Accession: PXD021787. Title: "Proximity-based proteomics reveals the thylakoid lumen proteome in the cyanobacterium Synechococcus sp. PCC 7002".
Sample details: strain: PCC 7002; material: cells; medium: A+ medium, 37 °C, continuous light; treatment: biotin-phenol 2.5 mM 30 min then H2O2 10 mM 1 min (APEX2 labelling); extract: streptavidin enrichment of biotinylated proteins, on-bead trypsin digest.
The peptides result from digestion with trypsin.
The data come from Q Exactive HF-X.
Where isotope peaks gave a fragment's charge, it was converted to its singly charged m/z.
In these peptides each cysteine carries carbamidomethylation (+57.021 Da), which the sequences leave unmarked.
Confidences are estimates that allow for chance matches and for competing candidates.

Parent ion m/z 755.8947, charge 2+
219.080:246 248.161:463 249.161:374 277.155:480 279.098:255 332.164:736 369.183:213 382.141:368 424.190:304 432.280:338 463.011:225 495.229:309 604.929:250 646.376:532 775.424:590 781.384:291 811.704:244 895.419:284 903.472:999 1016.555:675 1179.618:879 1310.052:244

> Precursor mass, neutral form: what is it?
The neutral mass is 1509.775 Da, from (m/z − 1.00728) × 2.

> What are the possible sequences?
LAM(+15.99)YLQEVDAITK
Probability: 99%
Also possible: none close

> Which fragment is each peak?
y2	248.16
y4	432.28
y6	646.38
y7	775.42
y8	903.47
y9	1016.56
y10	1179.62
b3	332.16
b4	495.23
internal AM(+15.99)	219.08
internal YL-CO	249.16
internal YL	277.16
internal AM(+15.99)Y	382.14
internal M(+15.99)YL	424.19

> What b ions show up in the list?
b3 and b4.

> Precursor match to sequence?
The computed m/z is 755.8947; the error is therefore 0.0 ppm.

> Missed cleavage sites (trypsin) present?
No, none.

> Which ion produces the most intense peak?
You are looking at y8 at m/z 903.472, which corresponds to the last 8 residues (QEVDAITK), charge 1+.